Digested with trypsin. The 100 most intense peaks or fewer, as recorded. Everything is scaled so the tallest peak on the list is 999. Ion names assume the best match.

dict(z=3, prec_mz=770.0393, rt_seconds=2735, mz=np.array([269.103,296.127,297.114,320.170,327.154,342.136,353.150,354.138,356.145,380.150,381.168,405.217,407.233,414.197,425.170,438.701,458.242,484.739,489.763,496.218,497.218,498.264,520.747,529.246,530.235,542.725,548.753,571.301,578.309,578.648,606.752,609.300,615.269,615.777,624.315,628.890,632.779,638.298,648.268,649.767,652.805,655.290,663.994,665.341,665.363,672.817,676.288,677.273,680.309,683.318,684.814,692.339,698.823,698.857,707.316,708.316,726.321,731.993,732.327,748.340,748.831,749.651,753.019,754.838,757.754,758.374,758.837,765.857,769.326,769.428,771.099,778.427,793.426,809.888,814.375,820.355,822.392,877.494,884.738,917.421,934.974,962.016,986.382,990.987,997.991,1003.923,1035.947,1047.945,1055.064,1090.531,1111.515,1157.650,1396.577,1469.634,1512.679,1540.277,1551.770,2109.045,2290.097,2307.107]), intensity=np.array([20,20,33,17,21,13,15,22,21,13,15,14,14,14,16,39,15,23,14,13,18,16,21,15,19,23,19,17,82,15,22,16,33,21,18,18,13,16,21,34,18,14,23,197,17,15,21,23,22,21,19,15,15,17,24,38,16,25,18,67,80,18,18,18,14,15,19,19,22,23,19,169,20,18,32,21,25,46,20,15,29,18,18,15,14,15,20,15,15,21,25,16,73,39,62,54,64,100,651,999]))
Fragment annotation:
mz,ion
578.31,y6
665.34,y7
778.43,y8
877.49,y9
1551.77,y15
997.99,y20²⁺
1090.53,y22²⁺
529.25,b10²⁺
615.27,b12²⁺
765.86,b15²⁺
822.39,b16²⁺
354.14,b4-NH3
496.22,b6-NH3
609.30,b7-NH3
548.75,b11-H2O²⁺
606.75,b12-NH3²⁺
707.32,b14-H2O²⁺
1512.68,b15-H2O
Best candidate: QANGAALMHYGDTTVLSTATASK
Assignment confidence: 0.90
PTMs: none
Bonds covered: 9 of 22
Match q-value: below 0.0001
Residues whose order the peaks leave open: A2-N3, G4-M8, H9-Y10, G11-D12, T18-K23